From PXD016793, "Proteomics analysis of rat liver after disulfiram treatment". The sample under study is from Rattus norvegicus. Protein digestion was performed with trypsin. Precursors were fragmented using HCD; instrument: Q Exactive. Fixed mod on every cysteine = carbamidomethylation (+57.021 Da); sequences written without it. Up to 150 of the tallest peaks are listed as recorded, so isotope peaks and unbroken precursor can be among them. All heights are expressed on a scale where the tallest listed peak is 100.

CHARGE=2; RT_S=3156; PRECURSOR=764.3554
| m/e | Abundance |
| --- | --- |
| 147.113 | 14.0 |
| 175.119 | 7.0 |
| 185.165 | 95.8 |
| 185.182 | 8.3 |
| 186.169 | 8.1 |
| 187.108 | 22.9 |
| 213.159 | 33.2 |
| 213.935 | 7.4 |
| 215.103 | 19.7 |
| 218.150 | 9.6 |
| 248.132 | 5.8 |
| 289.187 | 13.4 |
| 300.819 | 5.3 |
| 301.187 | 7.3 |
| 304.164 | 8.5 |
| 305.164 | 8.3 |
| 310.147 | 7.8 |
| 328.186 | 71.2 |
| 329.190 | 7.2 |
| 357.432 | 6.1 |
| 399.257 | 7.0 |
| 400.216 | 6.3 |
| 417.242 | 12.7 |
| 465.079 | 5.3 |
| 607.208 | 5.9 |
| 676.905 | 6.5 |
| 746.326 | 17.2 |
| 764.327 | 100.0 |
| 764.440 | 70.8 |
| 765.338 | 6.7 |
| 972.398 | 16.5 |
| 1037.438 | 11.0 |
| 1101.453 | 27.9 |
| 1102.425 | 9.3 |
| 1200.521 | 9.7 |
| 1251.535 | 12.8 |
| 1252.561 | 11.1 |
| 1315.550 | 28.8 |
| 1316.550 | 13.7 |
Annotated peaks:
- 147.113: y1
- 185.165: a2
- 186.169: a2 iso1
- 187.108: int. VD-CO
- 213.159: b2
- 215.103: int. VD
- 218.150: y2
- 289.187: y3
- 328.186: b3
- 329.190: b3 iso1
- 400.216: y4-NH3
- 417.242: y4
- 1101.453: y9
- 1200.521: y10
- 1315.550: y11
- 1316.550: y11 iso1
What it could be:
* LVDVEDM(diox)NYQAAK | 85%
* anything else | 15%
Modified residues: dioxidation on M7 | Calculated monoisotopic mass: 1526.6923 Da | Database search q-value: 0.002 | From protein: Long-chain-fatty-acid--CoA ligase 1 (Acsl1, P18163) | Position in protein: 492-504 | Taxon: Rattus norvegicus